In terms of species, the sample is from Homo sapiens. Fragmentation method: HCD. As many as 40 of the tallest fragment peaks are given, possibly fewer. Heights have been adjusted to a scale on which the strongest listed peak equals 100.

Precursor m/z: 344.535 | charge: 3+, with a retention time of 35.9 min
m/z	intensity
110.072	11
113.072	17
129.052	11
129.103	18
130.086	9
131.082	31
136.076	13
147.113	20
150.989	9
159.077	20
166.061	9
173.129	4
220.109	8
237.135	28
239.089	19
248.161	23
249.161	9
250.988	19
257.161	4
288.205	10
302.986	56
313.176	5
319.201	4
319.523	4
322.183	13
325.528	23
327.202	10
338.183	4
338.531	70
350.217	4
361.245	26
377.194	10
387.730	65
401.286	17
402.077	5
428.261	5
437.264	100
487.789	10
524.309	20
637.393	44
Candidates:
* GTVHLYLTK - 99%
PTMs: none | Theoretical neutral mass: 1030.5811 Da | Matched intensity: 71% | Cleavages seen: 8 of 8 | Protein match: Suppressor of cytokine signaling 2 (SOCS2, O14508) | Position in protein: 146-154 | Taxon: Homo sapiens | Observed mass: 1030.583 Da
Interpreted peaks:
- 110.07: imm. H
- 129.10: y1-H2O
- 130.09: y1-NH3
- 131.08: a2
- 136.08: imm. Y
- 147.11: y1
- 159.08: b2
- 237.14: int VH
- 248.16: y2
- 319.20: y5++
- 325.53: y8+++
- 338.18: int TVH
- 338.53: p-H2O+++
- 350.22: int VHL
- 361.25: y3
- 377.19: b4-H2O
- 387.73: y6++
- 428.26: y7-H2O++
- 437.26: y7++
- 487.79: y8++
- 524.31: y4
- 637.39: y5